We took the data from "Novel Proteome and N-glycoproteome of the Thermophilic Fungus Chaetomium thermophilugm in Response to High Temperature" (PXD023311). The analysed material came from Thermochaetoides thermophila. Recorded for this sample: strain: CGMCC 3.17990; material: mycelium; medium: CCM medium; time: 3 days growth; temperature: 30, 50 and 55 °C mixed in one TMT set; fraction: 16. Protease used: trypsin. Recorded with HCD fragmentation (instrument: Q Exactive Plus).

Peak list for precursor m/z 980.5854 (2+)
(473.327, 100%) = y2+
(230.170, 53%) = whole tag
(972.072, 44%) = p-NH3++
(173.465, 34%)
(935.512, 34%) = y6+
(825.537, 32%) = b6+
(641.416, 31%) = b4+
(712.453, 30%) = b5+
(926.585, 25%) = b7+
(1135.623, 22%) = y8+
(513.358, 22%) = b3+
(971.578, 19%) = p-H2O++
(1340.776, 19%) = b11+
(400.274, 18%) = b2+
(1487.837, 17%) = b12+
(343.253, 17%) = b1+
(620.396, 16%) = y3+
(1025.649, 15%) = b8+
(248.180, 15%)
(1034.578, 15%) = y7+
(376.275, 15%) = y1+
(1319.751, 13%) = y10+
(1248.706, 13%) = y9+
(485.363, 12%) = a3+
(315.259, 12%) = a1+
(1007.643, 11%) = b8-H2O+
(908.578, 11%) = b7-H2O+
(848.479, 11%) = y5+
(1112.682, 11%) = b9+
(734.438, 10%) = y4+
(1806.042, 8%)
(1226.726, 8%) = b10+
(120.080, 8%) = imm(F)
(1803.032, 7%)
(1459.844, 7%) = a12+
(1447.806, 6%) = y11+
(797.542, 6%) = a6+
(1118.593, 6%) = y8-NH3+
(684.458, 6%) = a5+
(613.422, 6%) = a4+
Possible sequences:
#1 [TMT6plex]-LGLQALTVSNNFPK[TMT6plex]	99%
Formula: C84[13C]8H152N20[15N]2O24 | Theoretical neutral mass: 1959.1559 Da | Protein: Proteasome subunit beta (CTHT_0054190, G0SBN3) | Position in protein: 29-42 | Protein's organism: Chaetomium thermophilum | Order not fixed by the main ion series: none